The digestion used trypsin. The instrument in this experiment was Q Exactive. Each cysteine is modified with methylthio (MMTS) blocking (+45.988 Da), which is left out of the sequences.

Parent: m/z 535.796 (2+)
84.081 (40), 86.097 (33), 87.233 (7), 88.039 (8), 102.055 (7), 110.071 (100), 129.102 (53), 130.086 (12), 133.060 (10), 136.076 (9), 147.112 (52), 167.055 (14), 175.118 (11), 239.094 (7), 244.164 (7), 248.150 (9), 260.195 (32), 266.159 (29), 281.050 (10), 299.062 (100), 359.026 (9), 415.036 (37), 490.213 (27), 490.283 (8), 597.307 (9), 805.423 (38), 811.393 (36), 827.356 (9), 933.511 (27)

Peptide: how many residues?
9 amino acid residues.

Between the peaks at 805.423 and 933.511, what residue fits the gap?
The gap is 128.088, which matches lysine (K), residue mass 128.095.

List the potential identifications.
HKESVTEIK, probability 99%

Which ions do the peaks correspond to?
147.112 is y1, 260.195 is y2, 490.283 is y4, 805.423 is y7, 933.511 is y8, 266.159 is b2, 811.393 is b7, 129.102 is y1-H2O, 130.086 is y1-NH3, 248.150 is b2-H2O, 84.081 is imm. K-NH3, 86.097 is imm. L/I, 102.055 is imm. E, 110.071 is imm. H

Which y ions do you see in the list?
y1, y2, y4, y7 and y8.

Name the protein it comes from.
Phosphatidylethanolamine N-methyltransferase (CHO2, P05374), residues 729 to 737.

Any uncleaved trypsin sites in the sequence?
missed=1; after K2.

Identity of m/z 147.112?
The peak at m/z 147.112 is y1: the last residue (K), charge 1+.